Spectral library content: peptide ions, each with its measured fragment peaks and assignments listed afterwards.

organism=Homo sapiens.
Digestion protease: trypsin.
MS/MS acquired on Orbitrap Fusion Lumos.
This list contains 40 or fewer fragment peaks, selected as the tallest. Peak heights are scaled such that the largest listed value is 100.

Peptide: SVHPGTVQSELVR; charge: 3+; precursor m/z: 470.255
```
603.346 100.0 y5
579.288 42.9 b6
324.167 40.3 b3
387.272 36.5 y3
561.277 35.2 b6-H2O
714.379 33.1 y6-NH3
731.403 32.6 y6
175.119 25.6 y1
516.314 24.3 y4
678.356 22.6 b7
660.346 19.6 b7-H2O
357.201 14.8 y6-H2O(2+)
274.188 14.7 y2
306.156 10.6 b3-H2O
696.371 9.9
325.685 9.8
713.393 9.1 y6-H2O
676.376 8.6
316.680 6.6
217.082 6.6 internal SE
159.113 6.5 a2
806.414 5.9 b8
695.382 5.8
650.362 5.7 a7
136.076 5.5
728.403 5.5
257.161 5.5 y2-NH3
498.303 5.4 y4-H2O
535.264 4.9
585.332 4.8 y5-H2O
330.166 4.8 internal SEL
235.119 4.4 internal HP
827.380 4.2
478.241 4.0 b5
348.196 3.9
256.129 3.7 internal PGT
664.314 3.7
375.179 3.7
189.087 3.6 internal SE-CO
551.294 3.5 a6
```
Estimated confidence: near certain, 99%

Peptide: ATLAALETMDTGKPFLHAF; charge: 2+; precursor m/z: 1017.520
```
731.388 100.0 y6
268.165 89.0 b3-H2O
357.212 69.5 b4
1364.666 57.2 y12
1494.716 54.1 y13 13C
1493.703 54.1 y13
410.241 53.3 b5-H2O
428.251 51.3 b5
1606.797 41.0 y14
374.182 41.0 y3
256.166 34.3 internal LAA
1399.743 33.8
1263.608 33.7 y11
339.204 33.6 b4-H2O
286.177 28.1 b3
1678.833 26.4
916.502 25.7 y8
400.256 24.6 a5
1132.579 22.9 y10
185.129 22.1 internal LA
523.321 20.6 b6-H2O
1264.588 19.4
495.268 18.7 internal PFLH
969.000 17.9
1608.770 16.3
1134.558 15.6
470.297 15.2
173.092 14.7 b2
209.102 14.7 internal HA
1328.643 14.5
1476.732 14.4
297.154 14.3
541.335 14.0 b6
1000.522 13.6 y9-NH3
1019.593 13.6
566.306 13.2 internal PFLHA
452.284 13.1
754.414 13.1
175.117 12.7
1139.919 12.6
```
Estimated confidence: near certain, 99%